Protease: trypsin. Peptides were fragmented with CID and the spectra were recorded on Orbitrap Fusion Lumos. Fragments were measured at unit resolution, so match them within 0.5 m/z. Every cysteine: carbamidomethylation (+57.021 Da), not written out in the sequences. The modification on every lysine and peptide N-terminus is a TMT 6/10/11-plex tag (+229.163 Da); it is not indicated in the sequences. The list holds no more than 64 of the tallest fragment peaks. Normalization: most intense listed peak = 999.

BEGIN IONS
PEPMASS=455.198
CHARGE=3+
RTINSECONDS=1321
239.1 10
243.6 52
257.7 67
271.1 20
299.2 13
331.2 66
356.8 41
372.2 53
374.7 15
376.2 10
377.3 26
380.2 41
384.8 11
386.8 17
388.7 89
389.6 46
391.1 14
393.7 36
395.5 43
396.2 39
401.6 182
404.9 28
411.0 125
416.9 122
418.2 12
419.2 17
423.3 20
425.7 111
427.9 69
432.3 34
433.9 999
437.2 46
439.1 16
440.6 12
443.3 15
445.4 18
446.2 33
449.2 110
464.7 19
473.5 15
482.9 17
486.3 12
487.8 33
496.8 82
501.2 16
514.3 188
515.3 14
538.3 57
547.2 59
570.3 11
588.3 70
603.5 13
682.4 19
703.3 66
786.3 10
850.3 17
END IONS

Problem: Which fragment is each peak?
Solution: y3 +THD (372.2); y5 +SE (588.3); y6 +D (703.3); y7^2 +M[Oxidation] (425.7); b1 +F (377.3); b2 +H (514.3); b2^2 (257.7); b3^2 +M[Oxidation] (331.2); b4^2 +D (388.7); b5^2 +S (432.3); b6^2 +E (496.8); b7^2 +T (547.2); b8^3 +H (411.0); y7-H2O^2 (416.9); b6-H2O^2 (487.8); b7-H2O^2 (538.3); precursor-H2O^3 (449.2); b2 isotope (515.3)

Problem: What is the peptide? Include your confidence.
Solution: FHM[Oxidation]DSETHD, very strong, 99%

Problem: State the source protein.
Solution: Exosome complex exonuclease RRP44 (DIS3, Q9Y2L1), residues 639 to 647.

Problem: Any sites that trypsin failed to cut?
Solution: No missed sites.

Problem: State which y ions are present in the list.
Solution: y3, y5, y6 and y7.